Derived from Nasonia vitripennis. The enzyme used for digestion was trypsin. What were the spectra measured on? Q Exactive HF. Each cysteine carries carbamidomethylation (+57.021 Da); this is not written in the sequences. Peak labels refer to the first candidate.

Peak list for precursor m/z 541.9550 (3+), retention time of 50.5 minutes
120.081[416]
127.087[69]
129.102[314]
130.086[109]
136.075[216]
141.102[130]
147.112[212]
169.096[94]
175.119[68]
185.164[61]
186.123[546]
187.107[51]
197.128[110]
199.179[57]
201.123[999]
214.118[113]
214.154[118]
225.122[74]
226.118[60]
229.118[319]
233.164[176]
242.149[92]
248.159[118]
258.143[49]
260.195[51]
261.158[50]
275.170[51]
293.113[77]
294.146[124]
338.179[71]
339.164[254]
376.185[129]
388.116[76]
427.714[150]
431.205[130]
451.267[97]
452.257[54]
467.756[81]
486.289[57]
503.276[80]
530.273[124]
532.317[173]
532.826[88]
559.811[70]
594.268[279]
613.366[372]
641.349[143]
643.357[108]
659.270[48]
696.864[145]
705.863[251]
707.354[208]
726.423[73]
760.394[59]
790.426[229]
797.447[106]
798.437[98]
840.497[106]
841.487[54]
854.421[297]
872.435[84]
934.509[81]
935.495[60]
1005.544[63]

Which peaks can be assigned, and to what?
y1-H2O	129.102
y1-NH3	130.086
Y immonium	136.075
y1	147.112
a2	186.123
b2	214.118
y2	248.159
y8^2	467.756
y9^2	503.276
y10^2	559.811
y11^2	641.349
y12-H2O^2	696.864
y12^2	705.863
y7	797.447
y8	934.509
y9	1005.544

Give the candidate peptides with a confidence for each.
NVEYLAHAIHEVTK
Certainty: 99%
Likely co-fragmented peptide: DIFIYHM(ox)K/2 at m/z 541.77, with b2 229.118, y2 294.146, b3 376.185, y3 431.205, y4 594.268, y5 707.354, y6 854.421